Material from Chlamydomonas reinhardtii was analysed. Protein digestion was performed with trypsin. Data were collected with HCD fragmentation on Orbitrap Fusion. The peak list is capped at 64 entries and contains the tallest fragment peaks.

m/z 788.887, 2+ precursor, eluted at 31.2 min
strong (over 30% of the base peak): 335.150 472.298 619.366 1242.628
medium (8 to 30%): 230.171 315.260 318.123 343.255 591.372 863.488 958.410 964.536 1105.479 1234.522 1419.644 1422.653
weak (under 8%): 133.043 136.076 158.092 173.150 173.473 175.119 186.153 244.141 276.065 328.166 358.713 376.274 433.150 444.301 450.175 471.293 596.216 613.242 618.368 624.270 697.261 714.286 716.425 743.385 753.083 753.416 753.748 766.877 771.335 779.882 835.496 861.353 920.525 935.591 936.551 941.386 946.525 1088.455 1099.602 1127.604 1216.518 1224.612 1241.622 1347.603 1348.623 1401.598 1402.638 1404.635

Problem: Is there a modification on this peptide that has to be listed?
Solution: Yes. The peptide carries the following: a TMT 6/10/11-plex tag on the N-terminus and carbamidomethylation on C9.

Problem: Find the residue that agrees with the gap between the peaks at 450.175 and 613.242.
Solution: The two peaks differ by 163.067; this matches tyrosine (Y), residue mass 163.063.

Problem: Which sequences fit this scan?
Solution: (tmt)-IEFPFTYDC(cam)R, probability 0.99

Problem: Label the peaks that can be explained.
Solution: 133.043 [immonium C(cam)]; 136.076 [immonium Y]; 158.092 [y1-NH3]; 175.119 [y1]; 230.171 [cleaved tag]; 276.065 [internal DC(cam)]; 315.260 [a1]; 318.123 [y2-NH3]; 335.150 [y2]; 343.255 [b1]; 433.150 [y3-NH3]; 444.301 [a2]; 450.175 [y3]; 472.298 [b2]; 591.372 [a3]; 596.216 [y4-NH3]; 613.242 [y4]; 619.366 [b3]; 624.270 [internal PFTYD]; 697.261 [y5-NH3]; 714.286 [y5]; 716.425 [b4]; 779.882 [precursor-H2O^2]; 835.496 [a5]; 861.353 [y6]; 863.488 [b5]; 941.386 [y7-NH3]; 946.525 [b6-H2O]; 958.410 [y7]; 964.536 [b6]; 1088.455 [y8-NH3]; 1099.602 [a7]; 1105.479 [y8]; 1127.604 [b7]; 1216.518 [y9-H2O]; 1224.612 [b8-H2O]; 1234.522 [y9]; 1242.628 [b8]

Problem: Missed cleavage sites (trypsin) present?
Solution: Zero.

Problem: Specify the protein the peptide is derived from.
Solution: Pherophorin domain-containing protein (CHLRE_02g095095v5, A0A2K3E1Q2), residues 98 to 107.

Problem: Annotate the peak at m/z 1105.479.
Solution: m/z 1105.479 is identified as y8, representing the last 8 residues (FPFTYDCR), charge 1+.

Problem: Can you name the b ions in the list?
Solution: b1, b2, b3, b4, b5, b6, b7 and b8.